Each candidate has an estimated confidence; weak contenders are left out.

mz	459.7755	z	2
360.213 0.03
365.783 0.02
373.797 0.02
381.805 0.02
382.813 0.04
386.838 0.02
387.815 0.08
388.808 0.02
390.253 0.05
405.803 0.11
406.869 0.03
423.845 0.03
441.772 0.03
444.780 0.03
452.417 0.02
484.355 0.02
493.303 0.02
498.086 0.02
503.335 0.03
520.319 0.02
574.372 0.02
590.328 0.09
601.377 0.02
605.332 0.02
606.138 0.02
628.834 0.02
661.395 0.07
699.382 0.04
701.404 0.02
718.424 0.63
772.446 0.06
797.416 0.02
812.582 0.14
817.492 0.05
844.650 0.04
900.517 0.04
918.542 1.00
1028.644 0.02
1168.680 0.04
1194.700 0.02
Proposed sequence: TVGSAISRK
P(correct): 99%
Also possible: -
Precursor mass error: +7.6 ppm
Matched intensity: 64%
Cleavages seen: 7 of 8
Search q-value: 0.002
Organism: Homo sapiens
Neutral mass: 917.536 Da
Residues the ladder does not order: S7-R8
Peak identities: y3 at 390.253, y4 at 503.335, y5 at 574.372, y6 at 661.395, y7-NH3 at 701.404, y7 at 718.424, b8 at 772.446, y8 at 817.492, prec at 918.542

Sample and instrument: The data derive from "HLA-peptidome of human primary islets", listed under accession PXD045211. Sampled organism(s): Homo sapiens. Islets lysed by bead beating in IGEPAL buffer; HLA-I complexes immunoprecipitated with W6/32 beads, peptides acid-eluted, 5 kDa filtered, C18 cleaned; nanoElute Aurora C18 60 min gradient on timsTOF SCP, DDA-PASEF. The sample: material: pancreatic islets; clinical group: non-diabetic donor; treatment: none (untreated); extract: HLA class I-bound peptides (W6/32 immunoprecipitation). Enzyme field: none; sample not digested. Acquired on timsTOF SCP.